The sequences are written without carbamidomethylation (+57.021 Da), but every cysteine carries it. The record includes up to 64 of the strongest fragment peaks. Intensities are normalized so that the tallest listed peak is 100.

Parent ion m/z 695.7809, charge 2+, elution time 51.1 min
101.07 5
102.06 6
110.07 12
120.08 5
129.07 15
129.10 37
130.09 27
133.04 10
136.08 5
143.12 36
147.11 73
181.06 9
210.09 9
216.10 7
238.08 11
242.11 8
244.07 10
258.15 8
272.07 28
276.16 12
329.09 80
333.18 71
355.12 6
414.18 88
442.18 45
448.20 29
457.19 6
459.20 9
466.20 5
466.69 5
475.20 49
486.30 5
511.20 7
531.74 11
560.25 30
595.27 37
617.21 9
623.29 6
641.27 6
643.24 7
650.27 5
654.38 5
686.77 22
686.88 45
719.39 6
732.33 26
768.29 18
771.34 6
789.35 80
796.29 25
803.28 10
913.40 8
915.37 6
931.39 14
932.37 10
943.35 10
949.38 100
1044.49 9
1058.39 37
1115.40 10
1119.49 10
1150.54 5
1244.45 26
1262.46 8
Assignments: Imm-Q 101.07 | Imm-E 102.06 | Imm-H 110.07 | Imm-F 120.08 | y1-H2O+ 129.10 | y1-NH3+ 130.09 | Imm-C(cam) 133.04 | y1+ 147.11 | a2+ 244.07 | y2-H2O+ 258.15 | b2+ 272.07 | y2+ 276.16 | b3+ 329.09 | y3+ 333.18 | int(CGH) 355.12 | a4+ 414.18 | b4+ 442.18 | y4+ 448.20 | y8++ 475.20 | y9++ 531.74 | y10++ 560.25 | y5+ 595.27 | precursor-H2O++ 686.77 | y6+ 732.33 | a7+ 768.29 | y7-H2O+ 771.34 | y7+ 789.35 | b7+ 796.29 | b8+ 943.35 | y8+ 949.38 | b9+ 1058.39 | b10+ 1115.40 | y10+ 1119.49 | b11+ 1244.45
Call: [-17.0265]-QCGLCGHFDGEK - 0.50; [-17.0265]-QCGICGHFDGEK - 0.50
Observed mass: 1389.547 Da

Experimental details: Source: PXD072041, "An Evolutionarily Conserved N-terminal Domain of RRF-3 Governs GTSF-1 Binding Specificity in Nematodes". Species in the dataset: Caenorhabditis briggsae and Pristionchus pacificus. Gravid adult lysate immunoprecipitation; short SDS-PAGE run, in-gel trypsin digestion, StageTip desalting; nano-LC C18 94 min gradient on Q Exactive Plus, top 10 data-dependent acquisition, label-free quantification with MaxQuant. Recorded for this sample: material: whole animals (gravid adults); genotype: wild type; treatment: IgG control (rabbit IgG); time: adult; extract: immunoprecipitation. Peptides were produced with trypsin as the protease. Fragmentation: HCD; instrument: Q Exactive Plus.